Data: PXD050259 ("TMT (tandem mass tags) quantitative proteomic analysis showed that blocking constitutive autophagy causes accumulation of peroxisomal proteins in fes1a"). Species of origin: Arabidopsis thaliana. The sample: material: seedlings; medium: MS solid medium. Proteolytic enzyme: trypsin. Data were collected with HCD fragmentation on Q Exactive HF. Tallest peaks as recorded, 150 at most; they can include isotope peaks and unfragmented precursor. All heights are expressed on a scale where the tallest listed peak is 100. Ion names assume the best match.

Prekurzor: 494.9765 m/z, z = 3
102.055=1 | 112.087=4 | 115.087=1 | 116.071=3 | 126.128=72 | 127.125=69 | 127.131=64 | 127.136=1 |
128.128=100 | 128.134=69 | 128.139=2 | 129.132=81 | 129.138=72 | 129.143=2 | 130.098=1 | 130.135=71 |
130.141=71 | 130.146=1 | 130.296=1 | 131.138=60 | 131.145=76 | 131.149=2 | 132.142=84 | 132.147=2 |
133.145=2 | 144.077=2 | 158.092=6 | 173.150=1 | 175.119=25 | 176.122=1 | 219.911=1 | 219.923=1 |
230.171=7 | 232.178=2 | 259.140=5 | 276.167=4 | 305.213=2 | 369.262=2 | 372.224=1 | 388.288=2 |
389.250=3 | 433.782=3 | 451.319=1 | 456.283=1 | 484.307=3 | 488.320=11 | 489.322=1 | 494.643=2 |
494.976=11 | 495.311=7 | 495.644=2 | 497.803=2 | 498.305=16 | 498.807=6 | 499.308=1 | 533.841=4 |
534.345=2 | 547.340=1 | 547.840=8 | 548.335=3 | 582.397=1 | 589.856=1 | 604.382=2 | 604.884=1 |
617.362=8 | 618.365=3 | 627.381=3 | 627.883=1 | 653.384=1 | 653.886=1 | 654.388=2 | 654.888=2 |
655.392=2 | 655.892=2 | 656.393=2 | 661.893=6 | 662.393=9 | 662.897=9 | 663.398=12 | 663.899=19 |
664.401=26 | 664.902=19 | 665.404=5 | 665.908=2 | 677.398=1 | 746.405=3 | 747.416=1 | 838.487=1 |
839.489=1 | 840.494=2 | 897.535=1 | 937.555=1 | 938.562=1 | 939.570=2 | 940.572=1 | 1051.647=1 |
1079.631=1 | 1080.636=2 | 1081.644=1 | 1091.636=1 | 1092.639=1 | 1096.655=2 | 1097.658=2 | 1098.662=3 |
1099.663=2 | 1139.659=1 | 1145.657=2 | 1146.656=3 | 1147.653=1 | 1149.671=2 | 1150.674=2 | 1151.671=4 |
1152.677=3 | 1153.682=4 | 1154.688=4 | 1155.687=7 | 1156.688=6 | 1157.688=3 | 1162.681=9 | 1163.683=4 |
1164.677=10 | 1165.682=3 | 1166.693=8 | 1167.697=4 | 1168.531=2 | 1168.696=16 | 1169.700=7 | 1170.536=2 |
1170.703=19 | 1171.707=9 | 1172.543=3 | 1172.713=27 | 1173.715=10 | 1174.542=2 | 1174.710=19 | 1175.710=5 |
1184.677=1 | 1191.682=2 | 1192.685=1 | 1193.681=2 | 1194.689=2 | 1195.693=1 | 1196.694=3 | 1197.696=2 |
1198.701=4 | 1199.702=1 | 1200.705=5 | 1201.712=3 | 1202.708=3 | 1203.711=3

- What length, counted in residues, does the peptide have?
  It has 7 residues.

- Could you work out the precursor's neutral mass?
  1481.908 Da = 3 × (m/z − 1.00728).

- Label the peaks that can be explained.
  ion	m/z
reporter ion	128.128
reporter ion	132.142
reporter ion	129.132
reporter ion	131.145
reporter ion	129.138
reporter ion	126.128
reporter ion	130.135
reporter ion	130.141
reporter ion	127.125
reporter ion	128.134
reporter ion	127.131
reporter ion	131.138
y1+	175.119
b3++	498.305
p+++	494.976
y4+	488.320
y5+	617.362
b4++	547.840
p+++ iso1	495.311
y1-NH3+	158.092
b3++ iso1	498.807
y2-NH3+	259.140
imm(R-NH3)	112.087
y2+	276.167
y6+	746.405
y3+	389.250
y5+ iso1	618.365
b2++	433.782
reporter ion	132.147
b5++	604.382
p+++ iso2	495.644
cleaved tag	305.213
reporter ion	133.145
b1++	369.262
reporter ion	128.139
reporter ion	129.143
reporter ion	131.149
y4+ iso1	489.322
reporter ion	130.146
y3-NH3+	372.224
imm(E)	102.055
b3++ iso2	499.308
y1+ iso1	176.122
reporter ion	127.136
b5++ iso1	604.884

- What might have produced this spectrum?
  (+304.21)-K(+304.21)EEVITR (99%)